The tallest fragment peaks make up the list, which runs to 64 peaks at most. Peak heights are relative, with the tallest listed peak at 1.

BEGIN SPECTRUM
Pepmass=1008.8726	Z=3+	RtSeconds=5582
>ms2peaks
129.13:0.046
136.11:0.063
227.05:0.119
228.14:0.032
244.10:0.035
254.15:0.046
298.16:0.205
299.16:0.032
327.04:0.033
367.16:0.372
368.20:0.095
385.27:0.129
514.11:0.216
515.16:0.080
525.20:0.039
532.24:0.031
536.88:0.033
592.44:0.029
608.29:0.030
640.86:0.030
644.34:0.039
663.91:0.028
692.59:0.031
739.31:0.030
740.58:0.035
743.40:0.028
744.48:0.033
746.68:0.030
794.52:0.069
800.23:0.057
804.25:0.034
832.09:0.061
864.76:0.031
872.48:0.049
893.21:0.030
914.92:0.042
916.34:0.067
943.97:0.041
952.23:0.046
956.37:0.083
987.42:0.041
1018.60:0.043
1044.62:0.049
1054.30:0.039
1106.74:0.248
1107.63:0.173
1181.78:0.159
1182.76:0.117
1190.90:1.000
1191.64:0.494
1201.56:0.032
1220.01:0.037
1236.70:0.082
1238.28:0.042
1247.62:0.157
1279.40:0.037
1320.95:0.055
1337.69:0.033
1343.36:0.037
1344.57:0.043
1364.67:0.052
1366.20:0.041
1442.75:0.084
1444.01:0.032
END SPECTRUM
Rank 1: [Acetyl]-ALASFLPAPTQLSQDQLEAEEKLRAQK
Probability: 90%
Lower-ranked matches: none
Modifications: acetylation on the N-terminus
Theoretical neutral mass: 3023.5928 Da
Error: +1.1 ppm
Explained intensity: 53%
Bonds covered: 11 of 26
Peak annotations: y21++ = 1190.90; b4-H2O+ = 367.16; y19++ = 1106.74; b5-H2O+ or y13-H2O+++ = 514.11; b3+ = 298.16; y21-H2O++ = 1181.78; y22++ = 1247.62; b4+ = 385.27; b2+ = 227.05; b4-H2O+ M+1 = 368.20; y12+ = 1442.75; y23++ = 1320.95; y7+ = 872.48; y9++ = 536.88; y10+ = 1201.56; b5+ = 532.24; y6+ = 743.40

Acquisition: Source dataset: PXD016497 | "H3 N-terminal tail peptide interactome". The specimen is from Xenopus laevis. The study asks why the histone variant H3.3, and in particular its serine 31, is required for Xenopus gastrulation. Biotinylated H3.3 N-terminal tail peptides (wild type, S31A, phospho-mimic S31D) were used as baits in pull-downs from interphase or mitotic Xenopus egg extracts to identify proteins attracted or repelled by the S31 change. Experimental condition: material: egg extract; extract: biotinylated H3.3 N-terminal tail peptide pull-down, streptavidin beads. The sample was digested using trypsin. Instrument used: Orbitrap Fusion. Fragmentation used: HCD. Low-resolution MS/MS; allow 0.5 m/z on fragment masses.